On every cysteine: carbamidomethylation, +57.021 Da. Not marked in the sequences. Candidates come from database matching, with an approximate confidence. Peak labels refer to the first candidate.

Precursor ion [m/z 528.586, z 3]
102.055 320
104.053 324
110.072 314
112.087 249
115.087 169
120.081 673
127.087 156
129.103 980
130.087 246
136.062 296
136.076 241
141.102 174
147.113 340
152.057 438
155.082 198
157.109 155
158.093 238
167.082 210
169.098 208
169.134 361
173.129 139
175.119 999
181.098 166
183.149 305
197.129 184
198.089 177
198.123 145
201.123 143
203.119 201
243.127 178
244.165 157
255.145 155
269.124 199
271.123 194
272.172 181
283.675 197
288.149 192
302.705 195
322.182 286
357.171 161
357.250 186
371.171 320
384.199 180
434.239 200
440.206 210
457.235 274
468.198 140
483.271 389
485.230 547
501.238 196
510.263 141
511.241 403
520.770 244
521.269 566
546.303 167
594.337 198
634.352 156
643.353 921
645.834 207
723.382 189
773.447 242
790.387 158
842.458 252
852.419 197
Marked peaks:
175.119 → y1+ +R
434.239 → y4+ +STA
521.269 → y5+ +S
634.352 → y6+ +L
157.109 → y1-H2O+
158.093 → y1-NH3+
594.337 → b6-H3PO4+
723.382 → b7-H3PO4+
852.419 → b8-H3PO4+
102.055 → E immonium
112.087 → R-NH3 immonium
Top candidate: TRAPS[+79.9663]VEELSSTAR
Est. probability: 55%
Next best: T[+79.9663]RAPSVEELSSTAR (prob. 35%)
Too few site-determining ions to place the modification firmly.
Observed mass: 1582.736 Da

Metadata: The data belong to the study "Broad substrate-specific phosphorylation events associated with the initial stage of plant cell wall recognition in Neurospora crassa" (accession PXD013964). The sample under study is from Neurospora crassa. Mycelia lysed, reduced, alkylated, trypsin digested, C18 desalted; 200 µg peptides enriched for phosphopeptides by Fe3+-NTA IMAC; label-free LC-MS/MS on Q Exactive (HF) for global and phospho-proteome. Experimental condition: strain: FGSC 2489; genotype: wild type; medium: Vogel's salts, pre-grown on 2% sucrose; treatment: D-xylose; dose: 2 mM; time: 2 minute; extract: IMAC phosphopeptide enrichment. Protein cleavage by trypsin.